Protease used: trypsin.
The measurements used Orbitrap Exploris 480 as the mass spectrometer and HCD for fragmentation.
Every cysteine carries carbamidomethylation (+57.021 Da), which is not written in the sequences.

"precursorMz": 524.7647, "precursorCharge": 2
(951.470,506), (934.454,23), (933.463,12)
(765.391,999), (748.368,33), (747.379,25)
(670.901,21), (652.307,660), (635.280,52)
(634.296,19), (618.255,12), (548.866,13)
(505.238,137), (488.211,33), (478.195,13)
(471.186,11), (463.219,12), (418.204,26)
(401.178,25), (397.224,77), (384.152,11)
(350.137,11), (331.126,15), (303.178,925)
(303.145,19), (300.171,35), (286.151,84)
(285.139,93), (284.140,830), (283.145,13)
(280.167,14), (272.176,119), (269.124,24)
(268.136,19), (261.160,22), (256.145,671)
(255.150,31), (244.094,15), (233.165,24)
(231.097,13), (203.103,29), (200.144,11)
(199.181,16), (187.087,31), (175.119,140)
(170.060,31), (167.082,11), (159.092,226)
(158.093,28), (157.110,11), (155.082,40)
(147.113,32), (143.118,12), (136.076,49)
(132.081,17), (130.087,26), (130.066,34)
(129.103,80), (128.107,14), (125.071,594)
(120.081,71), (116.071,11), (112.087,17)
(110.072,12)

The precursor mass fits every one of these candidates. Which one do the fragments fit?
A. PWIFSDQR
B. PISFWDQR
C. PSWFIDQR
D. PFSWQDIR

Select A (PWIFSDQR). Matched b and y fragment ions: 9 for A, 4 for B, 4 for C and 2 for D.

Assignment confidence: high
Fragment matches: 112.087 -> immonium R-NH3 | 120.081 -> immonium F | 157.110 -> y_1-H2O | 158.093 -> y_1-NH3 | 159.092 -> immonium W | 175.119 -> y_1 | 233.165 -> IF-CO internal | 244.094 -> DQ internal | 256.145 -> a_2 | 261.160 -> IF internal | 272.176 -> WI-CO internal | 284.140 -> b_2 | 286.151 -> y_2-NH3 | 300.171 -> WI internal | 303.178 -> y_2 | 331.126 -> SDQ internal | 350.137 -> FSD internal | 397.224 -> b_3 | 401.178 -> y_3-NH3 | 418.204 -> y_3 | 463.219 -> IFSD internal | 478.195 -> FSDQ internal | 488.211 -> y_4-NH3 | 505.238 -> y_4 | 634.296 -> y_5-H2O | 635.280 -> y_5-NH3 | 652.307 -> y_5 | 747.379 -> y_6-H2O | 748.368 -> y_6-NH3 | 765.391 -> y_6 | 933.463 -> y_7-H2O | 951.470 -> y_7